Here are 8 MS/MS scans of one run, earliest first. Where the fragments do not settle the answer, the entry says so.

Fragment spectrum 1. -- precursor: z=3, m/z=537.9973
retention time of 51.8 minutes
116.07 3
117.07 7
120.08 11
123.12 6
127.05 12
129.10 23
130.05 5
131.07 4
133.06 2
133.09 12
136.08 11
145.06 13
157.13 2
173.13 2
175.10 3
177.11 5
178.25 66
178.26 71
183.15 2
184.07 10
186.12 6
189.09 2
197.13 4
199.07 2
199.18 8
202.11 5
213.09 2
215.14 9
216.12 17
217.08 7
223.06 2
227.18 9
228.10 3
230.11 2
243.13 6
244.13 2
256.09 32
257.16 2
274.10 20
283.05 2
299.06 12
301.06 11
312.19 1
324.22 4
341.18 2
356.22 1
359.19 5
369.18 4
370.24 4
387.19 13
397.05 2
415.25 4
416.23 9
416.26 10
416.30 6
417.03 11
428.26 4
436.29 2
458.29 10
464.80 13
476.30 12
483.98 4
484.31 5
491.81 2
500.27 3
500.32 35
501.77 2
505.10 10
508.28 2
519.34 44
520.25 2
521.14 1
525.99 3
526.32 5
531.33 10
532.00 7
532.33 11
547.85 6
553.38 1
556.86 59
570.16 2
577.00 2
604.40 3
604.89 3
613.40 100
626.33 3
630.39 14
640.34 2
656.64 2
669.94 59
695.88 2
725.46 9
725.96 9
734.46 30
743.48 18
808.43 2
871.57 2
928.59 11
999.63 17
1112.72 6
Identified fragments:
416.30 → y3
531.33 → y4
630.39 → y5
743.48 → y6
871.57 → y7
436.29 → y7++
928.59 → y8
464.80 → y8++
999.63 → y9
500.32 → y9++
1112.72 → y10
556.86 → y10++
613.40 → y11++
669.94 → y12++
734.46 → y13++
145.06 → b2
274.10 → b3
387.19 → b4
500.27 → b5
257.16 → y4-H2O++
725.46 → y6-H2O
547.85 → y10-H2O++
604.40 → y11-H2O++
604.89 → y11-NH3++
127.05 → b2-H2O
256.09 → b3-H2O
369.18 → b4-H2O
117.07 → a2
359.19 → a4
532.00 → parent-H2O+++
186.12 → int. GK
189.09 → int. SE-CO
199.07 → int. SE-H2O
199.18 → int. II-CO
215.14 → int. EI-CO
217.08 → int. SE
227.18 → int. II
243.13 → int. EI
356.22 → int. EII
370.24 → int. IAGK
532.33 → parent-H2O+++ iso1
Proposed sequence: GSEIIIAGKLVDRKL 99%
Modifications: none
Mass error: -1.2 ppm
Explained intensity: 56%
Protein: Inter-alpha-trypsin inhibitor heavy chain H5 (ITIH5, Q86UX2)
Position in protein: 509-523
Neutral mass: 1610.970 Da
Residues whose order the peaks leave open: G1-S2, R13-L15

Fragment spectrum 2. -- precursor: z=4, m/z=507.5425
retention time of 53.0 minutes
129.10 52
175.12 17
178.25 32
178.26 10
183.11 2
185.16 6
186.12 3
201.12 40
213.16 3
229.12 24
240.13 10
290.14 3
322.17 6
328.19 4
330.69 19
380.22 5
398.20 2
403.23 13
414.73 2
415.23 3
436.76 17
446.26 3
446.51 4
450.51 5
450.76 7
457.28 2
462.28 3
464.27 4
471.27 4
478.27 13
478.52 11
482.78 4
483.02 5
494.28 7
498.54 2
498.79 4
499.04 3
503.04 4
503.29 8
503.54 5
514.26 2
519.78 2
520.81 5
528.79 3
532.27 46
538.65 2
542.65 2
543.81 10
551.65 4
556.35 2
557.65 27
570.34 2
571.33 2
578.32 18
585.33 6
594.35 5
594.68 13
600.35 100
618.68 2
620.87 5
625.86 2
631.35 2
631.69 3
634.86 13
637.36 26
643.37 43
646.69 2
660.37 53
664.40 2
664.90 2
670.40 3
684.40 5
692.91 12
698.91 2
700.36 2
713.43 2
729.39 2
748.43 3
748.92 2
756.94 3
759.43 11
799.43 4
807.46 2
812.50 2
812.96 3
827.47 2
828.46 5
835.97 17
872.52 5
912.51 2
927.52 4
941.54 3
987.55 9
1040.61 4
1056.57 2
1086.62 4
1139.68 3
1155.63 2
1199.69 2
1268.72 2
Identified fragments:
175.12 → y1
290.14 → y2
403.23 → y3
532.27 → y4
660.37 → y5
330.69 → y5++
759.43 → y6
380.22 → y6++
872.52 → y7
436.76 → y7++
987.55 → y8
494.28 → y8++
1086.62 → y9
543.81 → y9++
1199.69 → y10
600.35 → y10++
664.40 → y11++
692.91 → y12++
462.28 → y12+++
756.94 → y13++
807.46 → y14++
538.65 → y14+++
835.97 → y15++
557.65 → y15+++
450.51 → y16++++
643.37 → y17+++
482.78 → y17++++
229.12 → b2
322.17 → b6++
700.36 → b7
828.46 → b8
414.73 → b8++
941.54 → b9
471.27 → b9++
1040.61 → b10
520.81 → b10++
1155.63 → b11
578.32 → b11++
1268.72 → b12
634.86 → b12++
684.40 → b13++
812.96 → b15++
514.26 → y4-H2O
625.86 → b12-H2O++
201.12 → a2
503.04 → parent-H2O++++
503.29 → parent-NH3++++
185.16 → int. IV-CO
186.12 → int. KG
213.16 → int. IV
328.19 → int. IVD
415.23 → int. KGTQ
450.76 → y16++++ iso1
483.02 → y17++++ iso1
503.54 → parent-NH3++++ iso1
664.90 → y11++ iso1
Proposed sequence: VEKGTQGKIVDLVKELDR 99%
Modifications: none
Mass error: -0.7 ppm
Explained intensity: 70%
Protein: Alpha-1-antitrypsin (SERPINA1, P01009)
Position in protein: 185-202
Neutral mass: 2026.141 Da
Residues whose order the peaks leave open: none

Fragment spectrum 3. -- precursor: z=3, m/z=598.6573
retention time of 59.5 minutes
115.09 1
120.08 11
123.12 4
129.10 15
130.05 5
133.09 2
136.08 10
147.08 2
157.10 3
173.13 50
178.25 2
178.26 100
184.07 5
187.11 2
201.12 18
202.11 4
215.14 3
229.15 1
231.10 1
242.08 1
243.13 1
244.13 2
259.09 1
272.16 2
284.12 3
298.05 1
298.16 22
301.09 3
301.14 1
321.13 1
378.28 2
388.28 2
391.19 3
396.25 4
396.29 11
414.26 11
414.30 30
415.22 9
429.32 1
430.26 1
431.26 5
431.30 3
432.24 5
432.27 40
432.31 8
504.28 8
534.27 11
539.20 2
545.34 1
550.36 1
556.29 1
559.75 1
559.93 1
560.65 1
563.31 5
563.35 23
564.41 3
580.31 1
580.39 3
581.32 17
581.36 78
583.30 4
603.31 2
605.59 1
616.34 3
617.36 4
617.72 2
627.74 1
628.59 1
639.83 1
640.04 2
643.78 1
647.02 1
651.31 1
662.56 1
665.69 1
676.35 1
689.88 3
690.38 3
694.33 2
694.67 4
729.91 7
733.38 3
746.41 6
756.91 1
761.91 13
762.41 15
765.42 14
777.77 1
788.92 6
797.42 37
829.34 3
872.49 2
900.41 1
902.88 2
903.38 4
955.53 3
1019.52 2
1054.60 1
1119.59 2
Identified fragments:
872.49 → y8
1019.52 → y9
616.34 → y11++
689.88 → y12++
733.38 → y13++
761.91 → y14++
797.42 → y15++
201.12 → b2
272.16 → b3
676.35 → b7
243.13 → y2-NH3
955.53 → y9-CH4SO
1054.60 → y10-CH4SO
729.91 → y14-CH4SO++
765.42 → y15-CH4SO++
788.92 → y15-NH3++
173.13 → a2
120.08 → imm(F)
690.38 → y12++ iso1
762.41 → y14++ iso1
Proposed sequence: SLAGSFLVM(+15.99)GRKVDGQL 99%
Modifications: oxidation on M9
Mass error: -0.3 ppm
Explained intensity: 26%
Protein: Secreted frizzled-related protein 5 (SFRP5, Q5T4F7)
Position in protein: 260-276
Neutral mass: 1792.950 Da
Residues whose order the peaks leave open: S1-L2, G10-L17

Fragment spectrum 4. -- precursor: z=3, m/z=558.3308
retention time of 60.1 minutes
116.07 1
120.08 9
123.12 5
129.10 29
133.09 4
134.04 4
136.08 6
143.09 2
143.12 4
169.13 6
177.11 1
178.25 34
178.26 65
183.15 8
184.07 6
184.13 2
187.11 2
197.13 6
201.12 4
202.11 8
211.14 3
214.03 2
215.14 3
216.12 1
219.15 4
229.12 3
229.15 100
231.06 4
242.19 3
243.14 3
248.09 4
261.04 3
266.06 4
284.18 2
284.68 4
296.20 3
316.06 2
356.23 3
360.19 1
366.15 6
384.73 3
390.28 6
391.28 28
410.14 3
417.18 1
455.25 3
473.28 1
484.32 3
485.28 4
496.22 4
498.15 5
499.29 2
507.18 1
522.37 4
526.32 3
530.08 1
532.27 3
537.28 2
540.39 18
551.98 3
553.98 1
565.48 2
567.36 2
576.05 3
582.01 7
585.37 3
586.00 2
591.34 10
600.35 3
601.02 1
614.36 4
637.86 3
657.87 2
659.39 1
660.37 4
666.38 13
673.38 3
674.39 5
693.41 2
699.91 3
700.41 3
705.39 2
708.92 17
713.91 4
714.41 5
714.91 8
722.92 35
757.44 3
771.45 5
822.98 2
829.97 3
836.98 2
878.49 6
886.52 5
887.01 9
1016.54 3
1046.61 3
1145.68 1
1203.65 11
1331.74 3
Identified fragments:
229.15 → y2
242.19 → b2
356.23 → b3
484.32 → b4
585.37 → b5
771.45 → b6
1046.61 → b8
1145.68 → b9
637.86 → b10++
1331.74 → b11
666.38 → b11++
722.92 → b12++
211.14 → y2-H2O
567.36 → b5-H2O
284.18 → b5-H2O++
713.91 → b12-H2O++
120.08 → imm(F)
714.41 → b12-H2O++ iso1
Proposed sequence: IKNKTWKFVEGLPI 99%
Modifications: none
Mass error: -0.4 ppm
Explained intensity: 30%
Protein: Malate dehydrogenase, cytoplasmic (MDH1, P40925)
Position in protein: 292-305
Neutral mass: 1671.971 Da
Residues whose order the peaks leave open: I1-K2, K7-F8, P13-I14

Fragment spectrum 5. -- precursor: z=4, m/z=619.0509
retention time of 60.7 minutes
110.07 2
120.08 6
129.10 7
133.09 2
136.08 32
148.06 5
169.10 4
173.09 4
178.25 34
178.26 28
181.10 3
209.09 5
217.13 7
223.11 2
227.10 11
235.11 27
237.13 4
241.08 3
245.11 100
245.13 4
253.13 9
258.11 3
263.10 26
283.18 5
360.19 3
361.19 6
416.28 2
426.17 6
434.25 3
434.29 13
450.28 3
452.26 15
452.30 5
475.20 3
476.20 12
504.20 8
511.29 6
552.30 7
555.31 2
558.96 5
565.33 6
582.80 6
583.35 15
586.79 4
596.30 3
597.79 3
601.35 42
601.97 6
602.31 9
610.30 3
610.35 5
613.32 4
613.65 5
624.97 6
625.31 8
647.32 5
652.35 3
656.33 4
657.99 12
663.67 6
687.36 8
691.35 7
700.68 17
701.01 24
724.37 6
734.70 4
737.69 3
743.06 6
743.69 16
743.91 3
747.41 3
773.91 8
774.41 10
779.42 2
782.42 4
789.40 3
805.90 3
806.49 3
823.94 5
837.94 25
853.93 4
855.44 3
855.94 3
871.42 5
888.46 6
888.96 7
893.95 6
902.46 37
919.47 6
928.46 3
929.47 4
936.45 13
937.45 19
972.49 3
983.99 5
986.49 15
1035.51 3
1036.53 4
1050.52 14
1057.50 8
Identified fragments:
148.06 → y1
245.11 → y2
737.69 → y19+++
263.10 → b2
426.17 → b3
936.45 → b8
1035.51 → b9
586.79 → b10++
624.97 → b16+++
986.49 → b17++
657.99 → b17+++
1050.52 → b18++
700.68 → b18+++
743.69 → b19+++
227.10 → y2-H2O
235.11 → a2
258.11 → int. AGE
283.18 → int. PGK
511.29 → int. PGKID
610.35 → int. PGKIDV
110.07 → imm(H)
120.08 → imm(F)
136.08 → imm(Y)
625.31 → b16+++ iso1
701.01 → b18+++ iso1
Proposed sequence: DFYPGKIDVHWTRAGEVQEPE 99%
Modifications: none
Mass error: +1.4 ppm
Explained intensity: 40%
Protein: Zinc-alpha-2-glycoprotein (AZGP1, P25311)
Position in protein: 229-249
Neutral mass: 2472.174 Da
Residues whose order the peaks leave open: D1-F2, P4-D8, W11-E16

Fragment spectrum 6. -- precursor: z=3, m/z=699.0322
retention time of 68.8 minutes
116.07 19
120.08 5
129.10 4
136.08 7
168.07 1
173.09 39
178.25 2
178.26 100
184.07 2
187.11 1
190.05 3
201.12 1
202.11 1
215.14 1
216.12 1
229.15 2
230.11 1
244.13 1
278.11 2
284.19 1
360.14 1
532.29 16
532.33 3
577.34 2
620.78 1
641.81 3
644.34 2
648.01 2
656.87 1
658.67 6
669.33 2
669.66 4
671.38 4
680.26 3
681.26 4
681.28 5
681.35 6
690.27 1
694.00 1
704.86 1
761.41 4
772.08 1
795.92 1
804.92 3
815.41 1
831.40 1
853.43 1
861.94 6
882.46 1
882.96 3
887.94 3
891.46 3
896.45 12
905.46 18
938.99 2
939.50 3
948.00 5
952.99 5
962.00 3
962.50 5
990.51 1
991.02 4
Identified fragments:
116.07 → y1
173.09 → y2
278.11 → b2
704.86 → b11++
761.41 → b12++
804.92 → b13++
861.94 → b14++
905.46 → b15++
962.00 → b16++
990.51 → b17++
795.92 → b13-H2O++
853.43 → b14-NH3++
896.45 → b15-H2O++
952.99 → b16-H2O++
136.08 → imm(Y)
962.50 → b16++ iso1
Proposed sequence: YNQEEKILRYALSNSIGP 90%
Modifications: none
Mass error: +0.1 ppm
Explained intensity: 37%
Protein: Nidogen-1 (NID1, P14543)
Position in protein: 642-659
Neutral mass: 2094.075 Da
Residues whose order the peaks leave open: Y1-N2, Q3-A11

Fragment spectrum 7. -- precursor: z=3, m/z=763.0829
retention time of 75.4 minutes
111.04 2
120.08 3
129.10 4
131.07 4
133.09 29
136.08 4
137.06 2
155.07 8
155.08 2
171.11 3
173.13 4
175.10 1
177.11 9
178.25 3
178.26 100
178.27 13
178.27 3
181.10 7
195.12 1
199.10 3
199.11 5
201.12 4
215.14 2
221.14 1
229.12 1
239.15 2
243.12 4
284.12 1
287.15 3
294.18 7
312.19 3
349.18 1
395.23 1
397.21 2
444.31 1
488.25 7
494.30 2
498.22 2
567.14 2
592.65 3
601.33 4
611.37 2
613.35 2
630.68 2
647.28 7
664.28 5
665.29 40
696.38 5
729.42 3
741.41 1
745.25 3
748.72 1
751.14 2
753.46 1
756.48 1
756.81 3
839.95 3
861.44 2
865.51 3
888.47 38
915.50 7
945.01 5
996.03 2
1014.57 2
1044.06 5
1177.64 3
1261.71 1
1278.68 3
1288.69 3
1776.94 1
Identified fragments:
488.25 → y4
601.33 → y5
729.42 → y6
915.50 → y7
1014.57 → y8
1177.64 → y9
1278.68 → y10
696.38 → y11++
839.95 → y14++
888.47 → y15++
945.01 → y16++
1044.06 → y18++
201.12 → b2
494.30 → b5-H2O
173.13 → a2
284.12 → int. PGE
294.18 → int. PTL-H2O
312.19 → int. PTL
397.21 → int. LPGE
136.08 → imm(Y)
Proposed sequence: VTPTLPGETLTYVWKIPERS 99%
Modifications: none
Mass error: +0.4 ppm
Explained intensity: 27%
Protein: Ceruloplasmin (CP, P00450)
Position in protein: 846-865
Neutral mass: 2286.227 Da
Residues whose order the peaks leave open: V1-T2, P3-T4, G7-T9, P17-S20

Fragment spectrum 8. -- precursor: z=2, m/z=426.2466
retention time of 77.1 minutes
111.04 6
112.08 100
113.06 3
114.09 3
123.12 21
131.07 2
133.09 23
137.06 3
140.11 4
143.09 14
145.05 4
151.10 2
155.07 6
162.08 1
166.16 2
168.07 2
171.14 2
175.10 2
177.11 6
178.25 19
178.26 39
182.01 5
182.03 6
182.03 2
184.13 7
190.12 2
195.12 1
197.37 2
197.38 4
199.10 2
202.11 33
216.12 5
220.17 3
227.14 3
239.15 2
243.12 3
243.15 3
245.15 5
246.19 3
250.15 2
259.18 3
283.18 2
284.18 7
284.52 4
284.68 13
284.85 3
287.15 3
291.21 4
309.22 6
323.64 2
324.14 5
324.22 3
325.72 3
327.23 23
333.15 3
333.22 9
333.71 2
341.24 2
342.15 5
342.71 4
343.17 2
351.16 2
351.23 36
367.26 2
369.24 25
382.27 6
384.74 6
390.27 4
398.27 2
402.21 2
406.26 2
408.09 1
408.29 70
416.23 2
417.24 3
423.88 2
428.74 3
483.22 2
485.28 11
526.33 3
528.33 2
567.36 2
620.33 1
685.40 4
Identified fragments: no assignments
Proposed sequence: not identified
Neutral mass: 850.479 Da

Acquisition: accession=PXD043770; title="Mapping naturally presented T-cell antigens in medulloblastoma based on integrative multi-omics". The sample was obtained from Homo sapiens. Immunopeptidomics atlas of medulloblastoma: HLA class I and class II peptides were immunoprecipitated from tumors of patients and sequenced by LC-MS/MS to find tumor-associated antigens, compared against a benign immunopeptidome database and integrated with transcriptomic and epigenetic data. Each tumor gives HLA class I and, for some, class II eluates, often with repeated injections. No digest: the peptides were measured without adding a protease. Fragment spectra were generated by HCD and measured on Orbitrap Fusion Lumos.